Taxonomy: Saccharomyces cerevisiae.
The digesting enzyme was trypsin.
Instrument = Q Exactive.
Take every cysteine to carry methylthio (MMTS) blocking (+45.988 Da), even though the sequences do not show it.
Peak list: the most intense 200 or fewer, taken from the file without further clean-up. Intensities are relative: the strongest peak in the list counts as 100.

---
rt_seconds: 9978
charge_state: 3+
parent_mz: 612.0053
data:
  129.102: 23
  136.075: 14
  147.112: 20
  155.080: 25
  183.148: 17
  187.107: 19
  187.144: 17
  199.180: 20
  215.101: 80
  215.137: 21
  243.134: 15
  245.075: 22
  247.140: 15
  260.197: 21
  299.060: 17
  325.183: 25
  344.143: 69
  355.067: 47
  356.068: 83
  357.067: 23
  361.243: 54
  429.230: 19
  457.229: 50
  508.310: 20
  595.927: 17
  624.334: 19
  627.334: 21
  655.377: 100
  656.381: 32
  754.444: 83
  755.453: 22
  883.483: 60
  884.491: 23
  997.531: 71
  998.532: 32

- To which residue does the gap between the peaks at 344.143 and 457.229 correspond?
  Subtraction gives 113.086, which matches the residue mass of leucine or isoleucine (L/I) (113.084).

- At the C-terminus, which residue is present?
  K = lysine.

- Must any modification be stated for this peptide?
  The answer is no.

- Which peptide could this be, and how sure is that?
  VDEILGPLNEVFFTIK (high)

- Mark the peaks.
  129.102 (y1-H2O), 147.112 (y1), 155.080 (internal GP), 187.107 (a2), 187.144 (internal TI-CO), 215.101 (b2), 215.137 (internal TI), 243.134 (internal EI), 245.075 (internal DE), 260.197 (y2), 325.183 (internal PLN), 344.143 (b3), 361.243 (y3), 429.230 (a4), 457.229 (b4), 508.310 (y4), 624.334 (y11-NH3++), 627.334 (b6), 655.377 (y5), 656.381 (y5 isotope), 754.444 (y6), 755.453 (y6 isotope), 883.483 (y7), 884.491 (y7 isotope), 997.531 (y8), 998.532 (y8 isotope)

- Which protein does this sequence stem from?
  H/ACA ribonucleoprotein complex subunit GAR1 (GAR1, P28007), residues 78 to 93.

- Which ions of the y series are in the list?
  y1, y2, y3, y4, y5, y6, y7 and y8.